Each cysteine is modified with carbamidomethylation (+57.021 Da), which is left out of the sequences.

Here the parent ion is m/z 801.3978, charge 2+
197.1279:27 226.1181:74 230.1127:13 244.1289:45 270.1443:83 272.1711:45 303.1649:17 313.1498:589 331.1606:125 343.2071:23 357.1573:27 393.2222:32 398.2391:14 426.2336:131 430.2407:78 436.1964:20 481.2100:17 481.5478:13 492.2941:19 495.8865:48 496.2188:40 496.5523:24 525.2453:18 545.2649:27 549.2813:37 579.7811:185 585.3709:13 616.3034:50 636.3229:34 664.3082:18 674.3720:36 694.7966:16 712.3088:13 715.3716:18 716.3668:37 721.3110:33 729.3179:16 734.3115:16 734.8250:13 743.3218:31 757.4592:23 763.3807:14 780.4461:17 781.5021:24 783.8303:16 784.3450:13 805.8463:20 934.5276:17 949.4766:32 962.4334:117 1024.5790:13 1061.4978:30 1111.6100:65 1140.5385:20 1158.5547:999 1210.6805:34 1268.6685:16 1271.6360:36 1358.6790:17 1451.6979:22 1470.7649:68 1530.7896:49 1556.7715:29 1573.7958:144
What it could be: {"[Carbamyl]-SLSLPVCSVADSAPR": 0.99}
Modified residues: carbamylation on the N-terminus
Molecular formula: C66H112N20O24S
Calculated mass: 1600.7879 Da
Precursor error: -4.3 ppm
Share of listed intensity explained: 69%
Cleavages seen: 11 of 14
Stretches of unproven order: S1-L2, C7-S8, P14-R15
Peak labels: 197.1279 = int PV | 226.1181 = b2-H2O | 244.1289 = b2 | 272.1711 = y2 | 303.1649 = a3 | 313.1498 = b3-H2O | 331.1606 = b3 | 343.2071 = y3 | 357.1573 = int PVC | 426.2336 = b4-H2O | 430.2407 = y4 | 545.2649 = y5 | 579.7811 = y11++ | 616.3034 = y6 | 636.3229 = y12++ | 715.3716 = y7 | 962.4334 = y9 | 1061.4978 = y10 | 1140.5385 = y11-H2O | 1158.5547 = y11 | 1271.6360 = y12 | 1358.6790 = y13

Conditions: The biological material was derived from Homo sapiens. Sample conditions: strain: BT-474; material: cultured breast cancer cells; extract: full proteome, hydrophilic strong anion exchange fractionation; fraction: 4. The digestion used trypsin. Precursor fragmentation: HCD.